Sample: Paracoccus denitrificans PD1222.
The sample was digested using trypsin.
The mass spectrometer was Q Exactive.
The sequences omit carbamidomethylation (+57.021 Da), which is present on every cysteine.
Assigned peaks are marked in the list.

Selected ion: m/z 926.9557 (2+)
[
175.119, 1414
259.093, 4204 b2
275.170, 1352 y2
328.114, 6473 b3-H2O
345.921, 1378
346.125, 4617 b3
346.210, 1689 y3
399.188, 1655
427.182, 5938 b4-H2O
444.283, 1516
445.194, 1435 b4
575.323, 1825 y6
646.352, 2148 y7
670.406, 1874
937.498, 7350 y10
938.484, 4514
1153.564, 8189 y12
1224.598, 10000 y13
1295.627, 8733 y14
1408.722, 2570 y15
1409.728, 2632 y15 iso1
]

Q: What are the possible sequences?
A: {"EESVLAASEGPHAAGTAQK": "near certain"}

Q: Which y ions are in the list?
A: y2, y3, y6, y7, y10, y12, y13, y14 and y15.

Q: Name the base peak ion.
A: Peak m/z 1224.598 -> y13: the last 13 residues (ASEGPHAAGTAQK), charge 1+.